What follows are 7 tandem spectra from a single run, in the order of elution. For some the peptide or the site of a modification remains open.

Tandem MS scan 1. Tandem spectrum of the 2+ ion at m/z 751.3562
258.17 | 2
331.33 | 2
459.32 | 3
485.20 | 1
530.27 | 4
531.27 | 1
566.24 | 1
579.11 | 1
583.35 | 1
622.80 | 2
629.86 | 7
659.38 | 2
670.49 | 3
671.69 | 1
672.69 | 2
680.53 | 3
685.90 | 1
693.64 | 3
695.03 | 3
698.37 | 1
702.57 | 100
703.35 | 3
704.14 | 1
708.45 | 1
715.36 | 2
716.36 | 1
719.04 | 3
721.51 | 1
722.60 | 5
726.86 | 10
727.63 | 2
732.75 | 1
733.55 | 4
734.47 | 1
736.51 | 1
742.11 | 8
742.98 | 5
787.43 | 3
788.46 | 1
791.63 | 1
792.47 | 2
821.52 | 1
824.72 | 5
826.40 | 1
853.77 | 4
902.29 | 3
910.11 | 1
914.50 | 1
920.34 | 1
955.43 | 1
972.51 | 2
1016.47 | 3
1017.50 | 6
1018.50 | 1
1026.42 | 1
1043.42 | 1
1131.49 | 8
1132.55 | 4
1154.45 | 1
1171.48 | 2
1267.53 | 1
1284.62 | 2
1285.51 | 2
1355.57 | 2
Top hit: AADLNN[Deamidated]DQEAQIAK, probability 90%; or AADLN[Deamidated]NDQEAQIAK, probability 5%
The peaks do not settle the modification site.
Mods: deamidation on N6 | Cleavages seen: 9 of 13 | Neutral mass: 1500.698 Da
Fragment assignments, assuming the first: y3 331.33, y4 459.32, y5 530.27, y5 iso1 531.27, y6 659.38, y12²⁺ 680.53, precursor-H2O²⁺ 742.11, y7 787.43, y7 iso1 788.46, y9 1017.50, y9 iso1 1018.50, y10 1131.49, y10 iso1 1132.55, b12 1284.62, b12 iso1 1285.51

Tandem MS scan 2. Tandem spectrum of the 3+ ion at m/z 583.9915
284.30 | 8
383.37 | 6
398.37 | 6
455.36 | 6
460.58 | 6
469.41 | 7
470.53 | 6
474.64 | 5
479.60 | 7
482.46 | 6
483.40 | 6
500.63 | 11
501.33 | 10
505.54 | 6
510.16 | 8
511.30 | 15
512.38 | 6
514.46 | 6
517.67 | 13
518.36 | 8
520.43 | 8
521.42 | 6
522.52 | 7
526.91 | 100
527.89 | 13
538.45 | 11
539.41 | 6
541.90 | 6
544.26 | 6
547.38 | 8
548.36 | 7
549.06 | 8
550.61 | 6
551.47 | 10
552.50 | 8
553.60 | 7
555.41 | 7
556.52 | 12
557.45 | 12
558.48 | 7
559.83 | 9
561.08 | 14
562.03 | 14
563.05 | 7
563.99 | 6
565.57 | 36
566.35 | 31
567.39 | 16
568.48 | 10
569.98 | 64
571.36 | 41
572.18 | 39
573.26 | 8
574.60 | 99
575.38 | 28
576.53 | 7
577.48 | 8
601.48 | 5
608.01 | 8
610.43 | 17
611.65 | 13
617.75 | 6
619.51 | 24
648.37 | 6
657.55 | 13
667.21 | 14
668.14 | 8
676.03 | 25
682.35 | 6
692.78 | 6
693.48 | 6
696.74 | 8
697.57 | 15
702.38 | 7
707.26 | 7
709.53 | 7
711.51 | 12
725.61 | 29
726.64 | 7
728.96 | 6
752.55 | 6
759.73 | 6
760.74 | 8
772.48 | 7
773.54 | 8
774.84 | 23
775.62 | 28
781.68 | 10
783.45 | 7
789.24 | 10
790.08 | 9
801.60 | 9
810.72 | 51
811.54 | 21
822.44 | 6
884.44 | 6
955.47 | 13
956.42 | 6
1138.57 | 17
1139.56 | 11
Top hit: KAVVIVPTEEDYKTR with an M+2 precursor, probability 99%
Mods: none | Cleavages seen: 9 of 14 | Neutral mass: 1748.953 Da (M+2 peak)
Fragment assignments: y4²⁺ 284.30, b4 398.37, b9²⁺ 469.41, b5 511.30, b5 iso1 512.38, y4 567.39, y9²⁺ 569.98, b6 610.43, y10²⁺ 619.51, y11²⁺ 676.03, y5 682.35, y12²⁺ 725.61, y13²⁺ 774.84, y14-H2O²⁺ 801.60, y14²⁺ 810.72, y9 1138.57, y9 iso1 1139.56

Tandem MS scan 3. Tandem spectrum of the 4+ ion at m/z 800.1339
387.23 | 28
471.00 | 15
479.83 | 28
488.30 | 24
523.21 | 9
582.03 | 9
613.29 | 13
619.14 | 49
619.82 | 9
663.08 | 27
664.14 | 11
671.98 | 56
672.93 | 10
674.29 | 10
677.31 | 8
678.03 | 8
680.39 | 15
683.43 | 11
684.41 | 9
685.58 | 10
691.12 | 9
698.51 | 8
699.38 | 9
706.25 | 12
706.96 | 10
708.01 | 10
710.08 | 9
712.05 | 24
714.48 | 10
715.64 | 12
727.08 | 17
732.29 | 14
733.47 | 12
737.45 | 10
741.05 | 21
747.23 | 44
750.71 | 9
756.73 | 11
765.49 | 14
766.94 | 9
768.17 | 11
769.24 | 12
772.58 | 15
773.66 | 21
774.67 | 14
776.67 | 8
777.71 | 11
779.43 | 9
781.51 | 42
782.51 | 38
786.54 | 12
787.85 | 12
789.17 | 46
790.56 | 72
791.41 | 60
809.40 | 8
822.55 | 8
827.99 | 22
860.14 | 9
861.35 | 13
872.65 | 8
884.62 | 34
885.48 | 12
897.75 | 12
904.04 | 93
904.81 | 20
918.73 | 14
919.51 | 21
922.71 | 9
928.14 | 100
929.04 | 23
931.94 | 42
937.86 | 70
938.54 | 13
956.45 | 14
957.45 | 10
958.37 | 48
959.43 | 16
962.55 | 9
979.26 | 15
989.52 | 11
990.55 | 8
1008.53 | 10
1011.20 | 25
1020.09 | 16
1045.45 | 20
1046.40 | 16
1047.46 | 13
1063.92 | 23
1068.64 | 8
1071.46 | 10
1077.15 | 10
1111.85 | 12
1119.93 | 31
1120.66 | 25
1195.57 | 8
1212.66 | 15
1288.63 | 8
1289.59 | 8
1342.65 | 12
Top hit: NKIPVHSDSGSTTQSDLSPSLSPQNMTPDR with an M+1 precursor, probability 85%
Mods: none | Cleavages seen: 11 of 29 | Neutral mass: 3196.506 Da (M+1 peak)
Fragment assignments: y3 387.23, y4 488.30, y5 619.14, y12²⁺ 671.98, b14²⁺ 727.08, b22³⁺ 747.23, b16²⁺ 827.99, y7 861.35, b17²⁺ 884.62, b26³⁺ 904.04, b18²⁺ 928.14, b27³⁺ 937.86, y8 958.37, y8 iso1 959.43, b20²⁺ 1020.09, y9 1045.45, y9 iso1 1046.40, b22²⁺ 1119.93, y12 1342.65

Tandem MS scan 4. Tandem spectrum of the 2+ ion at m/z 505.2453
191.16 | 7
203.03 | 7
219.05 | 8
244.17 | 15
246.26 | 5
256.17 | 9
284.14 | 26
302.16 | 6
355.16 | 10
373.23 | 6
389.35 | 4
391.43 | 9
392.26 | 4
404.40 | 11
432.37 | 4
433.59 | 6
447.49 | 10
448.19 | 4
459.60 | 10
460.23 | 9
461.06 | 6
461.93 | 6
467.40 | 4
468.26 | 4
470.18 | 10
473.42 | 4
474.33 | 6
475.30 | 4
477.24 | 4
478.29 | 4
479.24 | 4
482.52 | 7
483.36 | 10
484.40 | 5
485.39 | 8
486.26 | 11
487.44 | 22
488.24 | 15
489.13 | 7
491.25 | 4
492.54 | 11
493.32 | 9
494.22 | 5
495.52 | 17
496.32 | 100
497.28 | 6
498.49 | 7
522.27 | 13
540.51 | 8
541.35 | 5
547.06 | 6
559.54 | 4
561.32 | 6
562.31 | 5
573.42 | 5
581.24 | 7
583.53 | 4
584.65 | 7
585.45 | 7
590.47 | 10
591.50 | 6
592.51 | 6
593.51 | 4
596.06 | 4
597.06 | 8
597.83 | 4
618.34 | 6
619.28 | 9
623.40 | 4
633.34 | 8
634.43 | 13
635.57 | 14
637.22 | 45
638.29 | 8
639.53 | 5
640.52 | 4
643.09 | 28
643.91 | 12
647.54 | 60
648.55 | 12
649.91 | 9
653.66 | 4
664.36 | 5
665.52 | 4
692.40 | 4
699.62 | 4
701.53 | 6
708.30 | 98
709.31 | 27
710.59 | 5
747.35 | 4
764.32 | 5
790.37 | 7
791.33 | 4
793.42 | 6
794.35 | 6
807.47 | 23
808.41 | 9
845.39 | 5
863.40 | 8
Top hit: N[Deamidated]SVADFEVK, probability 98%
Mods: deamidation on N1 | Cleavages seen: 6 of 8 | Neutral mass: 1008.476 Da
Fragment assignments: b2 203.03, y2 246.26, b3-H2O 284.14, b3 302.16, b4-H2O or y6²⁺ 355.16, b4 373.23, y7²⁺ 404.40, b5-H2O 470.18, precursor-H2O²⁺ 496.32, y4 522.27, b6-NH3 618.34, y5-H2O 619.28, y5 637.22, y5 iso1 638.29, y6 708.30, y6 iso1 709.31, b7-NH3 747.35, b7 764.32, y7 807.47, y7 iso1 808.41, b8-H2O 845.39, b8 863.40

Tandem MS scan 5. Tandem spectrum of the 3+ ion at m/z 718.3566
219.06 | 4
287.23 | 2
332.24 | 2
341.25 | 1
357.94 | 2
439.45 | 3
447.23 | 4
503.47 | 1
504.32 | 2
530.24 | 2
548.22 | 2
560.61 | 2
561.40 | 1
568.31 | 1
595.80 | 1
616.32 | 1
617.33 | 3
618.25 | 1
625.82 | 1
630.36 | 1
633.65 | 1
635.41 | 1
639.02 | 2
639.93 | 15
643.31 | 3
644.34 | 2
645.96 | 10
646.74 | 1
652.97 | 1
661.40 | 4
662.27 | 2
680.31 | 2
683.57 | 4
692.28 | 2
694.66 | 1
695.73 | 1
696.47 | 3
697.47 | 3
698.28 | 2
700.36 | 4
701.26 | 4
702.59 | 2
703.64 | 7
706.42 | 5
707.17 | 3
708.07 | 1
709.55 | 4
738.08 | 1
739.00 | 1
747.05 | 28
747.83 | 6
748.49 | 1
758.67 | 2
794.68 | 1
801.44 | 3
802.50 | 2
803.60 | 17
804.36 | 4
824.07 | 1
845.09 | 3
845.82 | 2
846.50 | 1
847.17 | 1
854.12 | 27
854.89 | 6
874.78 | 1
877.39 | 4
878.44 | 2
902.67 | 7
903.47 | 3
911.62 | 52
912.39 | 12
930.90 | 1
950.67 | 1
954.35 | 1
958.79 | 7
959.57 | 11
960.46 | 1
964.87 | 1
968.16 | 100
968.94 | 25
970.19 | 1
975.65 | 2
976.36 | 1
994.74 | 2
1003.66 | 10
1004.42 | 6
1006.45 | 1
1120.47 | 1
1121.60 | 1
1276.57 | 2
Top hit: FALDTLSN[Deamidated]GLNEYPLYHGK, probability 95%
Mods: deamidation on N8 | Cleavages seen: 9 of 18 | Neutral mass: 2152.048 Da
Fragment assignments: b2 219.06, b3 332.24, y7²⁺ 439.45, b4 447.23, y4 504.32, b12²⁺ 639.02, y17-H2O³⁺ 639.93, b6-H2O 643.31, y11²⁺ or y17³⁺ 645.96, b6 661.40, b6 iso1 662.27, y6-H2O 696.47, y12²⁺ 703.64, y13²⁺ 747.05, y14²⁺ 803.60, y15²⁺ 854.12, y7 877.39, y7 iso1 878.44, y16²⁺ 911.62, y17²⁺ 968.16, y18²⁺ 1003.66, b12 1276.57

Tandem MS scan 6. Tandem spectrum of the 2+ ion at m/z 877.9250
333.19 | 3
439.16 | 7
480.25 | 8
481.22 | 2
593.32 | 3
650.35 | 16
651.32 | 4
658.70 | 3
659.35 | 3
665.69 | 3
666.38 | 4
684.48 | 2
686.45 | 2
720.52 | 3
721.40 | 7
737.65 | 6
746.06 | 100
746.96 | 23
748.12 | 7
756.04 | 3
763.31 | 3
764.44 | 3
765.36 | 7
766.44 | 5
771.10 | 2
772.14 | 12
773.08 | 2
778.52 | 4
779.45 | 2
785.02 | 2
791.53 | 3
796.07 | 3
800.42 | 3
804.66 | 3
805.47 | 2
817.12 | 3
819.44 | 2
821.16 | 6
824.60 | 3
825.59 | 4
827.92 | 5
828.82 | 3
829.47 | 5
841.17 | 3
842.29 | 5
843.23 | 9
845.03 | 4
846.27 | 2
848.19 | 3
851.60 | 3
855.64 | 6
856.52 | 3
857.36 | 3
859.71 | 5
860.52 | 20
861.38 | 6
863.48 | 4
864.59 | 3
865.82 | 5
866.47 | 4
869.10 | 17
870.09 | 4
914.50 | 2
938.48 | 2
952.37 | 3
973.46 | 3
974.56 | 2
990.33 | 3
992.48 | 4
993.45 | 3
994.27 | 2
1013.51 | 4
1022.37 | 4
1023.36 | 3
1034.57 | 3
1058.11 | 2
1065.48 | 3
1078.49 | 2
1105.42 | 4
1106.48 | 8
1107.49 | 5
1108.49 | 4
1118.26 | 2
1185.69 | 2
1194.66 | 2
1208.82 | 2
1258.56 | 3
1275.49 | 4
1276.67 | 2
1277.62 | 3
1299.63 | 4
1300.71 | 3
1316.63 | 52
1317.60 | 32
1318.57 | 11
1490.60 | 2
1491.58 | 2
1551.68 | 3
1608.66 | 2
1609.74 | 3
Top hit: TYC[Propionamide]PLNNLDGLFEGK, probability 75%
Neutral mass: 1753.835 Da
Fragment assignments: y3 333.19, b3 439.16, y4 480.25, y4 iso1 481.22, y5 593.32, y6 650.35, y6 iso1 651.32, y13²⁺ 746.06, b6 763.31, y7 765.36, y7 iso1 766.44, y8-H2O 860.52, precursor-H2O²⁺ 869.10, b8-NH3 973.46, y9 992.48, y9 iso1 993.45, b9 1105.42, y10 1106.48, y10 iso1 1107.49, b11-NH3 1258.56, y12-NH3 1299.63, y12-NH3 iso1 1300.71, y12 1316.63, y12 iso1 1317.60, b13 1551.68, b14 1608.66, b14 iso1 1609.74

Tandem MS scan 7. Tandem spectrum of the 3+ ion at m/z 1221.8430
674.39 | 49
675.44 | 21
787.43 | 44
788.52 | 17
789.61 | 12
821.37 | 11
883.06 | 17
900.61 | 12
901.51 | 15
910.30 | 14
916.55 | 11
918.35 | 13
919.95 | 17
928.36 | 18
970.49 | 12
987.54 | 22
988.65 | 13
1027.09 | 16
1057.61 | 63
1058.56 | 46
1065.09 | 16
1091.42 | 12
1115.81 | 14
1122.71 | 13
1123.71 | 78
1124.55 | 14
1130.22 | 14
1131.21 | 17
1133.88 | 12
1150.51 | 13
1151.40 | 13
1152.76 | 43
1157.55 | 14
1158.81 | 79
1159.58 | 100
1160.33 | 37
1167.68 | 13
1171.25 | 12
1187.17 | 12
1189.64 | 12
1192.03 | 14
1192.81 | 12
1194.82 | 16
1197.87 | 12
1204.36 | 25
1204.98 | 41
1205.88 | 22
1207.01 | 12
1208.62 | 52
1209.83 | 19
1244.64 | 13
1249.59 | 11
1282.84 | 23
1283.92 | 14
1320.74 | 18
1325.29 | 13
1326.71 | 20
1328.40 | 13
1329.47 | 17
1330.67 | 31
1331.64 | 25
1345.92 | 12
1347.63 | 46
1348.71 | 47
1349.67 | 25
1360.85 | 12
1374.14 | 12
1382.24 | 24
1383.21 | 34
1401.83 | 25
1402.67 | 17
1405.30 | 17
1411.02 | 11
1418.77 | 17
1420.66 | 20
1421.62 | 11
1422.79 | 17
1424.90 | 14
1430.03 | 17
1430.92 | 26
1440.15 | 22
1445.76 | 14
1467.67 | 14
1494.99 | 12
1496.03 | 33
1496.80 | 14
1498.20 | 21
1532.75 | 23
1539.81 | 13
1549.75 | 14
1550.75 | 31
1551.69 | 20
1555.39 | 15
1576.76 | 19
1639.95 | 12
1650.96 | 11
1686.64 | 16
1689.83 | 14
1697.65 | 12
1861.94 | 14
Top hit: LYDFMDDNSFVAMC[Carbamidomethyl]DC[Carbamidomethyl]SFTNNQSIIC[Carbamidomethyl]QNPR with an M+1 precursor, probability 45%; or LYDFMDDNSFVAMC[Carbamidomethyl]DC[Carbamidomethyl]SFTNN[Deamidated]QSIIC[Carbamidomethyl]QNPR, probability 20%; or LYDFMDDNSFVAMC[Carbamidomethyl]DC[Carbamidomethyl]SFTN[Deamidated]NQSIIC[Carbamidomethyl]QNPR, probability 20%
Neutral mass: 3662.507 Da (M+1 peak)
Fragment assignments, assuming the first: y5 674.39, y5 iso1 675.44, y6 787.43, y6 iso1 788.52, y7 900.61, y15²⁺ 919.95, y8-NH3 970.49, y8 987.54, y8 iso1 988.65, y17²⁺ 1057.61, y9 1115.81, y19²⁺ 1158.81, y22²⁺ 1325.29, y11-NH3 1326.71, b11 1347.63, b11 iso1 1348.71, b23²⁺ or y23²⁺ 1382.24, b12 1418.77, b13 1549.75

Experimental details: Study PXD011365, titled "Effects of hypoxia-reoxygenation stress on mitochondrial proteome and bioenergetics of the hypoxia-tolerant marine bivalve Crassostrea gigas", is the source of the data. Sample organism: Magallana gigas. Conditions of this sample: material: gill mitochondria; extract: phosphoprotein-enriched mitochondrial proteins. Digestion: trypsin. Fragmentation by CID. The fragment scans are low resolution (about ±0.5 m/z).